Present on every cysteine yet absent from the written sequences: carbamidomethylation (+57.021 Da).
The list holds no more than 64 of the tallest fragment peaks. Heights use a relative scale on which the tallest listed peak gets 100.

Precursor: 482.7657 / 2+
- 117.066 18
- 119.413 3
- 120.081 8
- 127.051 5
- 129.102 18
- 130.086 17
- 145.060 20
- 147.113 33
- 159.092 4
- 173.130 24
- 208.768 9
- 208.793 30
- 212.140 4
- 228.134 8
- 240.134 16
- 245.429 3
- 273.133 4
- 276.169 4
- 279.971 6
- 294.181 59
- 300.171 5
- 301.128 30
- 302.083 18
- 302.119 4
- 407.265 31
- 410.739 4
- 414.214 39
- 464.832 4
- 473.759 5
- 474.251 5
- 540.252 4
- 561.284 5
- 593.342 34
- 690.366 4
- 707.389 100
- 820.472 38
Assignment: GSINWLFK
Chance of being right: 0.99
Mods: none; Molecular formula: C47H69N11O11; Mass error: -1.0 ppm; Explained intensity: 83%; Bonds covered: 6 of 7; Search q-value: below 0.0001; Organism: Liquorilactobacillus hordei; Order not fixed by the main ion series: G1-S2
Fragment assignments:
- 117.066 18 "a2"
- 119.413 3 "?"
- 120.081 8 "imm F"
- 127.051 5 "b2-H2O"
- 129.102 18 "y1-H2O"
- 130.086 17 "y1-NH3"
- 145.060 20 "b2"
- 147.113 33 "y1"
- 159.092 4 "imm W"
- 173.130 24 "?"
- 208.768 9 "?"
- 208.793 30 "?"
- 212.140 4 "?"
- 228.134 8 "int IN"
- 240.134 16 "b3-H2O"
- 245.429 3 "?"
- 273.133 4 "int NW-CO"
- 276.169 4 "y2-H2O"
- 279.971 6 "?"
- 294.181 59 "y2"
- 300.171 5 "int WL"
- 301.128 30 "int NW"
- 302.083 18 "?"
- 302.119 4 "?"
- 407.265 31 "y3"
- 410.739 4 "y6²⁺"
- 414.214 39 "int INW"
- 464.832 4 "?"
- 473.759 5 "precursor-H2O²⁺"
- 474.251 5 "precursor-NH3²⁺"
- 540.252 4 "b5-H2O"
- 561.284 5 "int NWLF"
- 593.342 34 "y4"
- 690.366 4 "y5-NH3"
- 707.389 100 "y5"
- 820.472 38 "y6"

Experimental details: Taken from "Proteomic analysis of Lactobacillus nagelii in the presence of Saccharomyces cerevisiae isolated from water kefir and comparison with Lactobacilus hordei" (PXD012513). Conditions of this sample: organism: Liquorilactobacillus hordei; strain: TMW 1.1822; material: whole culture cells; treatment: none (single culture); time: 10 hour; medium: water kefir medium. Digested with trypsin. Mass spectrometer: Q Exactive HF. Fragmentation method: HCD.